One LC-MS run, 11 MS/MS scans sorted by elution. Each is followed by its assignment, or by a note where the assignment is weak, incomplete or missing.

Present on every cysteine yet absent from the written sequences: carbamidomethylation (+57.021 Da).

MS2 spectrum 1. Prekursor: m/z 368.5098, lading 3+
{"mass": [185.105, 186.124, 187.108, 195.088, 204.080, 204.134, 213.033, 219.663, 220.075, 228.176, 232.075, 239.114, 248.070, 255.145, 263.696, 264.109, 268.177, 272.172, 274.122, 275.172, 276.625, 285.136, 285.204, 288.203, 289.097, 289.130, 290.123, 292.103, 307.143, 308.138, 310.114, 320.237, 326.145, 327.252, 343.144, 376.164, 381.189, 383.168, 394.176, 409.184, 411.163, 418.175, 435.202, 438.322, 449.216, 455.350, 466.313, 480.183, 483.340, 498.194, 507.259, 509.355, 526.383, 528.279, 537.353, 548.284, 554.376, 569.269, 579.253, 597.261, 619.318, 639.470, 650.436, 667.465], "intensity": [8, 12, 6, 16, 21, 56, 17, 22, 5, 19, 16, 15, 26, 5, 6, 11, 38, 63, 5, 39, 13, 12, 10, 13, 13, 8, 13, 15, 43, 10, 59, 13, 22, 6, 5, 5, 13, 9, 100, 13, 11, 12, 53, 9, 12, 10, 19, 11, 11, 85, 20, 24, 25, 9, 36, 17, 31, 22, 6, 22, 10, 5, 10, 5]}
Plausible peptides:
1. STHGDVLSCK (prob. 0.99)
Precursor neutral mass: 1102.508 Da
Peak assignments: [(307.143, "y(2)"), (394.176, "y(3)"), (507.259, "y(4)"), (326.145, "b(3)"), (383.168, "b(4)"), (498.194, "b(5)"), (597.261, "b(6)"), (289.130, "y(2)-H2O"), (376.164, "y(3)-H2O"), (449.216, "y(8)-H2O^2"), (308.138, "b(3)-H2O"), (480.183, "b(5)-H2O"), (579.253, "b(6)-H2O"), (569.269, "a(6)"), (310.114, "internal HGD"), (409.184, "internal HGDV"), (411.163, "internal THGD")]
Apparently also in the isolation window: KRVVALCAGK (3+), giving y(2) 204.134, y(3) 275.172, b(2) 285.204, y(4) 435.202, b(4) 483.340, y(5) 548.284, b(5) 554.376, b(6) 667.465

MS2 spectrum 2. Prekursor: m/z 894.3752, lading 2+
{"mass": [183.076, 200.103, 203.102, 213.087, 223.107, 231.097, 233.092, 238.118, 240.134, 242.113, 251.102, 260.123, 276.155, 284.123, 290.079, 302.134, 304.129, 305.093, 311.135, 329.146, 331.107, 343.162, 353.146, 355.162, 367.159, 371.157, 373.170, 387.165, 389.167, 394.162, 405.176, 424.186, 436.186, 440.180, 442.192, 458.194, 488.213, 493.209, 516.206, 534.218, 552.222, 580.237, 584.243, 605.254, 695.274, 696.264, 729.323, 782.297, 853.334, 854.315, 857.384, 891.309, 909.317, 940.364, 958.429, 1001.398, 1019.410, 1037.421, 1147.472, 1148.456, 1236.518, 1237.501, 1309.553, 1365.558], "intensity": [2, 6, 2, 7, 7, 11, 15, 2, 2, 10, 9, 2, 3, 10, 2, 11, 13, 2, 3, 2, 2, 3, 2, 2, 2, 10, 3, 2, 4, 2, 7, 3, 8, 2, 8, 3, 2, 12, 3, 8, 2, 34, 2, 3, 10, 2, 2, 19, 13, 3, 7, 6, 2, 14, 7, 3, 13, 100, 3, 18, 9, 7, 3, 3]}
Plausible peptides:
1. YSATEAQPSASDSGCEK (prob. 0.99)
Precursor neutral mass: 1786.736 Da
Peak assignments: [(276.155, "y(2)"), (436.186, "y(3)"), (493.209, "y(4)"), (580.237, "y(5)"), (695.274, "y(6)"), (782.297, "y(7)"), (853.334, "y(8)"), (940.364, "y(9)"), (1037.421, "y(10)"), (1236.518, "y(12)"), (1365.558, "y(13)"), (251.102, "b(2)"), (1019.410, "y(10)-H2O"), (1147.472, "y(11)-H2O"), (1148.456, "y(11)-NH3"), (233.092, "b(2)-H2O"), (304.129, "b(3)-H2O"), (405.176, "b(4)-H2O"), (534.218, "b(5)-H2O"), (605.254, "b(6)-H2O"), (223.107, "a(2)"), (200.103, "internal AQ"), (203.102, "internal TE-CO"), (213.087, "internal TE-H2O"), (231.097, "internal TE"), (242.113, "internal SAT-H2O"), (260.123, "internal SAT"), (284.123, "internal ATE-H2O"), (290.079, "internal CE"), (302.134, "internal ATE"), (305.093, "internal SGC"), (311.135, "internal EAQ-H2O"), (329.146, "internal EAQ"), (343.162, "internal PSAS"), (373.170, "internal ATEA"), (389.167, "internal SATE")]

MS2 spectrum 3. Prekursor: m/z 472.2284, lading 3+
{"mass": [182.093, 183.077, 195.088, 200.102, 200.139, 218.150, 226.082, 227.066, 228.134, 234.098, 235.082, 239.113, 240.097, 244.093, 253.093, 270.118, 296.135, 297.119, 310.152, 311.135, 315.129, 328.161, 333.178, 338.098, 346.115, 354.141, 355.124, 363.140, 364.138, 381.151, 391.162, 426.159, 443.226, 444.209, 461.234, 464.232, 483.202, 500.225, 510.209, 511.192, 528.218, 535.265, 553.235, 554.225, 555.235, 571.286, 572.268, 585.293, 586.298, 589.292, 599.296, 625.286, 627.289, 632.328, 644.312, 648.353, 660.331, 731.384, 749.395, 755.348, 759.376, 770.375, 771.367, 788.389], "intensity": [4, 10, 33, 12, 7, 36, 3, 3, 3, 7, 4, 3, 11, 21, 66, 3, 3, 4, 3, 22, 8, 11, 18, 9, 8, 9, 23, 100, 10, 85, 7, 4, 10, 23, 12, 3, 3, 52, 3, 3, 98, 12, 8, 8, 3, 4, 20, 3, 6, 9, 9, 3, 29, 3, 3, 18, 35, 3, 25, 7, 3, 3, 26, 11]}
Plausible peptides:
1. HDQFVQAQQDAK (prob. 0.99)
Precursor neutral mass: 1413.663 Da
Peak assignments: [(218.150, "y(2)"), (333.178, "y(3)"), (461.234, "y(4)"), (589.292, "y(5)"), (660.331, "y(6)"), (788.389, "y(7)"), (253.093, "b(2)"), (381.151, "b(3)"), (528.218, "b(4)"), (627.289, "b(5)"), (755.348, "b(6)"), (200.139, "y(2)-H2O"), (443.226, "y(4)-H2O"), (444.209, "y(4)-NH3"), (571.286, "y(5)-H2O"), (572.268, "y(5)-NH3"), (770.375, "y(7)-H2O"), (771.367, "y(7)-NH3"), (235.082, "b(2)-H2O"), (363.140, "b(3)-H2O"), (510.209, "b(4)-H2O"), (511.192, "b(4)-NH3"), (500.225, "a(4)"), (599.296, "a(5)"), (200.102, "internal QA"), (228.134, "internal VQ"), (244.093, "internal DQ"), (315.129, "internal QDA"), (328.161, "internal QAQ"), (391.162, "internal DQF")]

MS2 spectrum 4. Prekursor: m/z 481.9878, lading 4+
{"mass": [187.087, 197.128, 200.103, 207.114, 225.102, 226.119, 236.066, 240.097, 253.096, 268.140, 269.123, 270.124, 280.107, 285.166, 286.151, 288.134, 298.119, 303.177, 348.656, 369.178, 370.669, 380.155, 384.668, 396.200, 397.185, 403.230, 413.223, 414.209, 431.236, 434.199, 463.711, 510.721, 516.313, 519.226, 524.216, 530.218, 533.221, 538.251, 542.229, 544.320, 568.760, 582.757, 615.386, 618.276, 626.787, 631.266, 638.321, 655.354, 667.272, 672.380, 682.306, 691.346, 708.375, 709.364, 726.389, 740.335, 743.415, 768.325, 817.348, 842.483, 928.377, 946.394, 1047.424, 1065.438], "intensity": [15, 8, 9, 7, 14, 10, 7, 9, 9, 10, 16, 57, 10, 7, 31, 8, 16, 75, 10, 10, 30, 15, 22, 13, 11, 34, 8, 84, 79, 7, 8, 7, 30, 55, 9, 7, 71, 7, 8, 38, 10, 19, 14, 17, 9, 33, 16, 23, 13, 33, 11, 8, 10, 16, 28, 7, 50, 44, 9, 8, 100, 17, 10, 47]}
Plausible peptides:
1. EWTEREDHVAQLQQR (prob. 0.99)
Precursor neutral mass: 1923.922 Da
Peak assignments: [(303.177, "y(2)"), (431.236, "y(3)"), (544.320, "y(4)"), (672.380, "y(5)"), (743.415, "y(6)"), (842.483, "y(7)"), (946.394, "b(7)"), (542.229, "b(8)^2"), (285.166, "y(2)-H2O"), (286.151, "y(2)-NH3"), (413.223, "y(3)-H2O"), (414.209, "y(3)-NH3"), (655.354, "y(5)-NH3"), (726.389, "y(6)-NH3"), (298.119, "b(2)-H2O"), (928.377, "b(7)-H2O"), (1065.438, "b(8)-H2O"), (533.221, "b(8)-H2O^2"), (582.757, "b(9)-H2O^2"), (618.276, "b(10)-H2O^2"), (682.306, "b(11)-H2O^2"), (288.134, "a(2)"), (200.103, "internal AQ"), (530.218, "internal ERED")]

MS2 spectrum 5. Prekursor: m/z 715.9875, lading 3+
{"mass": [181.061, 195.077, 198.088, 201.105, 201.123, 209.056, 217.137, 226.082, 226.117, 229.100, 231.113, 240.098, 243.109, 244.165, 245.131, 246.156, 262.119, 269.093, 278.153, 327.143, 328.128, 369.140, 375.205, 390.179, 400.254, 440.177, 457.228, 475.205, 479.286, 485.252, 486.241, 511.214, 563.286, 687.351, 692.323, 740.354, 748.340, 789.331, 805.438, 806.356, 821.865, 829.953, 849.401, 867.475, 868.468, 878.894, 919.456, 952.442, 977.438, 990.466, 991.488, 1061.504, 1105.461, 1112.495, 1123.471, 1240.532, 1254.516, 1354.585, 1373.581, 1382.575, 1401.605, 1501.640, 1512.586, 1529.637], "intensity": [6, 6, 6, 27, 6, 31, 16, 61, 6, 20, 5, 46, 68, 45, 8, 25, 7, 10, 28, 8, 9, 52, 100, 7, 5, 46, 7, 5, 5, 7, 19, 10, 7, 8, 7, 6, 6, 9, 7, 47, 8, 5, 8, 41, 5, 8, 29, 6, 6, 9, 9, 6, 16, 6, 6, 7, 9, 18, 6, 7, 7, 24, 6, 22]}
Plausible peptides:
1. NQFNYSDRGSQTMNQPMK (prob. 0.99)
Precursor neutral mass: 2144.941 Da
Peak assignments: [(278.153, "y(2)"), (375.205, "y(3)"), (748.340, "y(6)"), (849.401, "y(7)"), (977.438, "y(8)"), (821.865, "y(14)^2"), (878.894, "y(15)^2"), (952.442, "y(16)^2"), (243.109, "b(2)"), (390.179, "b(3)"), (1529.637, "b(13)"), (485.252, "y(4)-H2O"), (486.241, "y(4)-NH3"), (226.082, "b(2)-NH3"), (1501.640, "a(13)")]

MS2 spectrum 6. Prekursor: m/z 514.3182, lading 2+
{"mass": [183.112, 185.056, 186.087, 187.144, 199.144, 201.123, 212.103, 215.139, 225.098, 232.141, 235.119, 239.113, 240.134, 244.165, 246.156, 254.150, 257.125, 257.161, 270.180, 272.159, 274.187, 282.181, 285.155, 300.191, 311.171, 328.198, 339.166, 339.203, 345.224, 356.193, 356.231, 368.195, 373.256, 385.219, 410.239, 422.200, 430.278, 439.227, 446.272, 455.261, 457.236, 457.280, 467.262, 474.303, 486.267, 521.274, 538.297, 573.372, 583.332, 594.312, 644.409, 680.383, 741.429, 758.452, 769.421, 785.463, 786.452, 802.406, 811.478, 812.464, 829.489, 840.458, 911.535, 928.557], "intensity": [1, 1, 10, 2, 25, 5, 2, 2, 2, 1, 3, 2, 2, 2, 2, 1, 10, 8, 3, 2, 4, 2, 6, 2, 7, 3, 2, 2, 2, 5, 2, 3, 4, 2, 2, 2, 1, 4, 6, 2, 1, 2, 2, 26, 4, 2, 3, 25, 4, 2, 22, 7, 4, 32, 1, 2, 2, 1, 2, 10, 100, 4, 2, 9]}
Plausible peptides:
1. VVANAVTVVR (prob. 0.99)
Precursor neutral mass: 1026.622 Da
Peak assignments: [(274.187, "y(2)"), (373.256, "y(3)"), (474.303, "y(4)"), (573.372, "y(5)"), (644.409, "y(6)"), (758.452, "y(7)"), (829.489, "y(8)"), (928.557, "y(9)"), (199.144, "b(2)"), (270.180, "b(3)"), (455.261, "b(5)"), (257.161, "y(2)-NH3"), (356.231, "y(3)-NH3"), (457.280, "y(4)-NH3"), (741.429, "y(7)-NH3"), (811.478, "y(8)-H2O"), (812.464, "y(8)-NH3"), (911.535, "y(9)-NH3"), (183.112, "internal VT-H2O"), (186.087, "internal AN"), (201.123, "internal VT"), (254.150, "internal AVT-H2O"), (257.125, "internal ANA"), (272.159, "internal AVT"), (282.181, "internal VTV-H2O"), (285.155, "internal VAN"), (300.191, "internal VTV"), (356.193, "internal VANA")]

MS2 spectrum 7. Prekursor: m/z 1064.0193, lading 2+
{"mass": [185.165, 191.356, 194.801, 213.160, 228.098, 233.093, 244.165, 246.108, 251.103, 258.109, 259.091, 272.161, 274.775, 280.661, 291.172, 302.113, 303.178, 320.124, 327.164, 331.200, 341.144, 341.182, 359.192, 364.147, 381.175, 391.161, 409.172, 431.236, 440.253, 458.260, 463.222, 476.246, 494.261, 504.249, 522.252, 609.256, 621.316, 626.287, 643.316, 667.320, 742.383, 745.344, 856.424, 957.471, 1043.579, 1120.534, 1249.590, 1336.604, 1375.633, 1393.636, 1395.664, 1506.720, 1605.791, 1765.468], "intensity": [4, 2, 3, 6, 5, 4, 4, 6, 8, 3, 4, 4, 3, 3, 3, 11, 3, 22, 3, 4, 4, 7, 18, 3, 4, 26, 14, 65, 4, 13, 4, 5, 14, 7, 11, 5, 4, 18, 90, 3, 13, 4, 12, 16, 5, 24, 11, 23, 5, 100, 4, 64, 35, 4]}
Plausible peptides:
1. YSSAIVLGSEYTNVPDQQR (prob. 0.99)
Precursor neutral mass: 2126.024 Da
Peak assignments: [(303.178, "y(2)"), (431.236, "y(3)"), (643.316, "y(5)"), (742.383, "y(6)"), (856.424, "y(7)"), (957.471, "y(8)"), (1120.534, "y(9)"), (1249.590, "y(10)"), (1336.604, "y(11)"), (1393.636, "y(12)"), (1506.720, "y(13)"), (1605.791, "y(14)"), (251.103, "b(2)"), (409.172, "b(4)"), (522.252, "b(5)"), (621.316, "b(6)"), (626.287, "y(5)-NH3"), (1375.633, "y(12)-H2O"), (745.344, "y(13)-NH3^2"), (233.093, "b(2)-H2O"), (320.124, "b(3)-H2O"), (391.161, "b(4)-H2O"), (504.249, "b(5)-H2O"), (381.175, "a(4)"), (494.261, "a(5)"), (185.165, "internal IV-CO"), (213.160, "internal IV"), (228.098, "internal SSA-H2O"), (246.108, "internal SSA"), (272.161, "internal SAI"), (341.144, "internal PDQ"), (359.192, "internal SSAI")]

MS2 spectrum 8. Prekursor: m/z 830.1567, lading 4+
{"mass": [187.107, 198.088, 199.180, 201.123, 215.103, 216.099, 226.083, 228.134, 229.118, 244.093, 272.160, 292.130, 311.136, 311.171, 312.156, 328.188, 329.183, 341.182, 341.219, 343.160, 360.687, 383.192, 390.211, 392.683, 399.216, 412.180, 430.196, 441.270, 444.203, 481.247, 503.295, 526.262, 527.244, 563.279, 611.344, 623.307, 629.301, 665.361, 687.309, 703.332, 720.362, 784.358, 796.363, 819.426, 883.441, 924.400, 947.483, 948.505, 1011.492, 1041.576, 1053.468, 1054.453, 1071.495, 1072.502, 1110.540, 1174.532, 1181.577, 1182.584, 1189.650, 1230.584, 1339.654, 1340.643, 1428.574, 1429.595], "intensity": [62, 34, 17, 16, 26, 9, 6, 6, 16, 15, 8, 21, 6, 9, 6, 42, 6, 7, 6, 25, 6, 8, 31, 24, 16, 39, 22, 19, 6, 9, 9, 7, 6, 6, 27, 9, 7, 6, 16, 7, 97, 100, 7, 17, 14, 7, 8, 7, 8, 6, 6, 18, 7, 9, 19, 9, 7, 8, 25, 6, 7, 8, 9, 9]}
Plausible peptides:
1. DVQSIALPENRDFQTTVSAAYQVPPMHM(ox)R (prob. 0.50)
2. DVQSIALPENRDFQTTVSAAYQVPPM(ox)HMR (prob. 0.40)
Precursor neutral mass: 3316.598 Da
Peak assignments (top candidate): [(687.309, "y(5)"), (784.358, "y(6)"), (392.683, "y(6)^2"), (883.441, "y(7)"), (1011.492, "y(8)"), (1174.532, "y(9)"), (623.307, "y(10)^2"), (215.103, "b(2)"), (343.160, "b(3)"), (430.196, "b(4)"), (720.362, "y(6)-CH4SO"), (360.687, "y(6)-CH4SO^2"), (819.426, "y(7)-CH4SO"), (1339.654, "y(12)-CH4SO"), (412.180, "b(4)-H2O"), (187.107, "a(2)"), (272.160, "internal SIA"), (311.171, "internal QSI-H2O"), (329.183, "internal QSI")]

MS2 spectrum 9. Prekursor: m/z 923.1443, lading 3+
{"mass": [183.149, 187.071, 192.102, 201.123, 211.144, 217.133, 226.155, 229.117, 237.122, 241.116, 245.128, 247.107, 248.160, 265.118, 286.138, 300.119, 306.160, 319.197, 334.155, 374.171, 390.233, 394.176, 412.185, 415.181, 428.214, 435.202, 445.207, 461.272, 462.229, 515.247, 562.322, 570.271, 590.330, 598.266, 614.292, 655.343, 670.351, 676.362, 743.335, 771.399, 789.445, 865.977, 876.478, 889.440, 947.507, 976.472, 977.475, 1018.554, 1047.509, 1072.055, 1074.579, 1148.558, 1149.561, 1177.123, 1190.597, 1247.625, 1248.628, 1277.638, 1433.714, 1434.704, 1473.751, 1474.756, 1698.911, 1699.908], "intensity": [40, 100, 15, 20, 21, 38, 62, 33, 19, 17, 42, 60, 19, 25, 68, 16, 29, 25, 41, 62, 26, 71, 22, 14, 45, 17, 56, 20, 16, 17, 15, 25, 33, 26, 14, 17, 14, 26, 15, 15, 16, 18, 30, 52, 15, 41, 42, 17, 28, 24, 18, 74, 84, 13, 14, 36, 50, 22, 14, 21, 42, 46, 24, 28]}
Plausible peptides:
1. DAVEPLPFEAPKPVSGDAASLNTAAATK (prob. 0.99)
Precursor neutral mass: 2766.411 Da
Peak assignments: [(248.160, "y(2)"), (319.197, "y(3)"), (390.233, "y(4)"), (461.272, "y(5)"), (562.322, "y(6)"), (676.362, "y(7)"), (789.445, "y(8)"), (876.478, "y(9)"), (947.507, "y(10)"), (1018.554, "y(11)"), (1190.597, "y(13)"), (1277.638, "y(14)"), (1473.751, "y(16)"), (1698.911, "y(18)"), (1072.055, "y(22)^2"), (1177.123, "y(24)^2"), (187.071, "b(2)"), (286.138, "b(3)"), (415.181, "b(4)"), (1148.558, "b(11)-H2O"), (374.171, "internal PFE"), (445.207, "internal PFEA"), (655.343, "internal PLPFEA"), (670.351, "internal PFEAPK"), (1149.561, "b(11)-H2O 13C"), (1474.756, "y(16) 13C"), (1699.908, "y(18) 13C")]
Apparently also in the isolation window: YTFWVTASPSDKWEK (2+), giving b(2) 265.118, b(3) 412.185, y(4) 590.330, b(4) 598.266, y(7) 889.440, y(8) 976.472, y(9) 1047.509, y(11) 1247.625, y(12) 1433.714

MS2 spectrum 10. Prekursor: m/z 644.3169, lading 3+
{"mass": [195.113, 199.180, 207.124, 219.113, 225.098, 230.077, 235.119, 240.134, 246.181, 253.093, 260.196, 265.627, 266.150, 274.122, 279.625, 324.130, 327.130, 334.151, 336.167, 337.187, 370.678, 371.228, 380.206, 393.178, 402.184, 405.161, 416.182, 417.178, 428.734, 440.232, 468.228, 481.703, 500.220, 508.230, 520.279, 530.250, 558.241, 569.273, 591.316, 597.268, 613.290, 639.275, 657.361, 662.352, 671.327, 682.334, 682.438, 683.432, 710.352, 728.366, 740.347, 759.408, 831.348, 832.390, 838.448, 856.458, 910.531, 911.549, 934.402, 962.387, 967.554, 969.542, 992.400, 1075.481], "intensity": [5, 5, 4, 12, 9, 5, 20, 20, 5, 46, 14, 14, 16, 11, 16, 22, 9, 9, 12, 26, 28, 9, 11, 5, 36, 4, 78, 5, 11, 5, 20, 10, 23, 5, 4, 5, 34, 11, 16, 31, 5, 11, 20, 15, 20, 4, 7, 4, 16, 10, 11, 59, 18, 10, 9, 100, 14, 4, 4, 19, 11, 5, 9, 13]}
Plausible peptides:
1. DHAPHLCMLPPAAMELK (prob. 0.99)
Precursor neutral mass: 1929.929 Da
Peak assignments: [(260.196, "y(2)"), (520.279, "y(4)"), (591.316, "y(5)"), (662.352, "y(6)"), (759.408, "y(7)"), (380.206, "y(7)^2"), (856.458, "y(8)"), (428.734, "y(8)^2"), (969.542, "y(9)"), (253.093, "b(2)"), (324.130, "b(3)"), (558.241, "b(5)"), (279.625, "b(5)^2"), (671.327, "b(6)"), (336.167, "b(6)^2"), (831.348, "b(7)"), (416.182, "b(7)^2"), (481.703, "b(8)^2"), (1075.481, "b(9)"), (371.228, "y(3)-H2O"), (838.448, "y(8)-H2O"), (225.098, "a(2)"), (530.250, "a(5)"), (195.113, "internal PP"), (207.124, "internal PH-CO"), (235.119, "internal PH"), (240.134, "internal PAA"), (266.150, "internal PPA"), (274.122, "internal LC"), (337.187, "internal PPAA"), (405.161, "internal LCM"), (468.228, "internal PPAAM"), (500.220, "internal PAAME"), (508.230, "internal PHLC"), (597.268, "internal PPAAME"), (639.275, "internal PHLCM")]

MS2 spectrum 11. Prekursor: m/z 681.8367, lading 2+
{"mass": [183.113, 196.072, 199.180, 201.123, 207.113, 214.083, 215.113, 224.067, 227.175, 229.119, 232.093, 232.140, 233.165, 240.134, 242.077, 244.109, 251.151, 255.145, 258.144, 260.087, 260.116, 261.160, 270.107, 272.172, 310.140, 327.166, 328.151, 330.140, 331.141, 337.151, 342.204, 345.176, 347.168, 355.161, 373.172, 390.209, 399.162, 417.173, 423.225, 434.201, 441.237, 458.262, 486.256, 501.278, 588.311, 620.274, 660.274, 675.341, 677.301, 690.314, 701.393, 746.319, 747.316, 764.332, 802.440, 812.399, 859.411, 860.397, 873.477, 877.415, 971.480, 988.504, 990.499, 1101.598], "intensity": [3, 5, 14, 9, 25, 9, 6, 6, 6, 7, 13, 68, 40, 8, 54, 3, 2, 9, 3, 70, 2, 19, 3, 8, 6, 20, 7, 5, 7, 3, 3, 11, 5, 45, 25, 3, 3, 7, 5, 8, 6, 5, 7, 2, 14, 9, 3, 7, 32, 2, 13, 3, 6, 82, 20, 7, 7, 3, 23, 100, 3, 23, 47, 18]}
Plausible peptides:
1. DGSLIISGWSDGR (prob. 0.99)
Precursor neutral mass: 1361.659 Da
Peak assignments: [(232.140, "y(2)"), (347.168, "y(3)"), (434.201, "y(4)"), (620.274, "y(5)"), (677.301, "y(6)"), (764.332, "y(7)"), (877.415, "y(8)"), (990.499, "y(9)"), (260.087, "b(3)"), (373.172, "b(4)"), (486.256, "b(5)"), (215.113, "y(2)-NH3"), (330.140, "y(3)-NH3"), (417.173, "y(4)-NH3"), (660.274, "y(6)-NH3"), (746.319, "y(7)-H2O"), (859.411, "y(8)-H2O"), (860.397, "y(8)-NH3"), (242.077, "b(3)-H2O"), (355.161, "b(4)-H2O"), (232.093, "a(3)"), (345.176, "a(4)"), (458.262, "a(5)"), (183.113, "internal SL-H2O"), (199.180, "internal LI-CO"), (201.123, "internal SL"), (227.175, "internal LI"), (240.134, "internal GSL-H2O"), (244.109, "internal GW"), (258.144, "internal GSL"), (331.141, "internal SGW")]

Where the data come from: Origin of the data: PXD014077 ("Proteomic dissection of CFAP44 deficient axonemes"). The sample derives from Leishmania mexicana MHOM/GT/2001/U1103. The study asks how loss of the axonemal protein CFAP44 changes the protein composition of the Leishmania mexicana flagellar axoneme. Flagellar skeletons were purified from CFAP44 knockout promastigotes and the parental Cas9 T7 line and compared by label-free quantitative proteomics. Sample conditions: strain: MHOM/GT/2001/U1103 Cas9 T7; material: flagellar skeletons (axonemes) of promastigotes; genotype: parental (Cas9 T7); extract: detergent- and salt-insoluble flagellar skeleton fraction. The digestion used trypsin. Fragmentation by HCD; spectra measured on Q Exactive.